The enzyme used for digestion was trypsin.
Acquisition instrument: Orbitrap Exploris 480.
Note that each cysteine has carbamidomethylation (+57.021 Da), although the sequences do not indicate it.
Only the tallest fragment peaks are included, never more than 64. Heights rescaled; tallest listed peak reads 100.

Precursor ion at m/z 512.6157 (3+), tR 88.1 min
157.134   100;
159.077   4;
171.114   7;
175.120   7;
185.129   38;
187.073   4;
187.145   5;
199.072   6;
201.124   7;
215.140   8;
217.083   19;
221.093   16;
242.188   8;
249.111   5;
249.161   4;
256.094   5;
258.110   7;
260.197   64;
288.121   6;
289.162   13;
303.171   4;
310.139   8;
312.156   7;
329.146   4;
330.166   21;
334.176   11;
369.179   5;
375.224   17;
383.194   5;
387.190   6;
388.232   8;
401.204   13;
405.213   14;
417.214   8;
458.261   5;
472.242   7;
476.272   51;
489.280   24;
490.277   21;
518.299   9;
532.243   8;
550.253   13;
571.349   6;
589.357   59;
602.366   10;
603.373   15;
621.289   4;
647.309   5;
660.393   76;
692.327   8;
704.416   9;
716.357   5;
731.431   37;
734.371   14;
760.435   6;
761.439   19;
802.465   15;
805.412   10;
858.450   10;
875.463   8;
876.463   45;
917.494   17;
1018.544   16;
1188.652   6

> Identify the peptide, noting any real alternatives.
ALYGLTDAAALTDLK, probability 99%

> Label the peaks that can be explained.
157.13 → a2
159.08 → internal DA-CO
171.11 → internal GL
185.13 → b2
187.07 → internal DA
187.15 → internal LT-CO
199.07 → internal TD-H2O
215.14 → internal LT
217.08 → internal TD
221.09 → internal YG
242.19 → y2-H2O
258.11 → internal DAA
260.20 → y2
288.12 → internal TDA
312.16 → internal LTD-H2O
329.15 → internal DAAA
330.17 → internal LTD
334.18 → internal LYG
375.22 → y3
387.19 → internal GLTD
401.20 → internal LTDA
405.21 → b4
458.26 → y4-H2O
476.27 → y4
518.30 → b5
571.35 → y5-H2O
589.36 → y5
660.39 → y6
716.36 → b7-H2O
731.43 → y7
734.37 → b7
802.47 → y8
805.41 → b8
917.49 → y9
1018.54 → y10
1188.65 → y12

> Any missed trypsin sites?
There are none.